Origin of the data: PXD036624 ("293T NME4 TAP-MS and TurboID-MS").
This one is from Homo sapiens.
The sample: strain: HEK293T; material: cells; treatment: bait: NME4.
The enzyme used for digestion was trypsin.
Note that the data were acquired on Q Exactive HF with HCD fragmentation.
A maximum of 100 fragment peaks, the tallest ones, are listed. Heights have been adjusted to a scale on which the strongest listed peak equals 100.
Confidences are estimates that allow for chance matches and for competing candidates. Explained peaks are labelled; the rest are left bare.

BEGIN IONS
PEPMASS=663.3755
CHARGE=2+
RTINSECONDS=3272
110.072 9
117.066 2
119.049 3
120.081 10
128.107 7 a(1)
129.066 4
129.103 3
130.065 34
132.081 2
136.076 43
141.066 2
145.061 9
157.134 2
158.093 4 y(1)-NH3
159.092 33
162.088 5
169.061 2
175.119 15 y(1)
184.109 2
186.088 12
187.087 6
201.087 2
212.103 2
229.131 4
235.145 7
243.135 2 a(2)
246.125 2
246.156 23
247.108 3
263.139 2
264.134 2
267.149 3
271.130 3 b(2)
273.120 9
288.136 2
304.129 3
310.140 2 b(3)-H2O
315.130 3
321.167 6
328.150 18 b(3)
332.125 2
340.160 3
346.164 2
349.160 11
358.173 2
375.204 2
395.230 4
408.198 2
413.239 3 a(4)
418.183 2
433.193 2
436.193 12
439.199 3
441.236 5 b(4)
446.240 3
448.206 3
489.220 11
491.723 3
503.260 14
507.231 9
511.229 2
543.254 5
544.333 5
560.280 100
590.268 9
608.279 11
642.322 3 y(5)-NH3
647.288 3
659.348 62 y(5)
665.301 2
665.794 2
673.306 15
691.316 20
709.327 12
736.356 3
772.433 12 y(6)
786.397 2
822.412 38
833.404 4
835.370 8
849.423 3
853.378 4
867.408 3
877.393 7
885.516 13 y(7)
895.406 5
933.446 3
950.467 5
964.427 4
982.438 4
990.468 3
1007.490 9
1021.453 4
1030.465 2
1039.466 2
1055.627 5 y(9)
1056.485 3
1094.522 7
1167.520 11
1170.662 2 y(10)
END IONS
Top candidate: (+42.01)-IDGLLIDQIQR
P(correct): 90%
PTMs: acetylation on the N-terminus
Chemical formula: C58H100N16O19
Matched intensity: 19%
Cleavages seen: 7 of 10
Protein's organism: Homo sapiens
Measured neutral mass: 1324.736 Da
Residues the ladder does not order: D7-Q10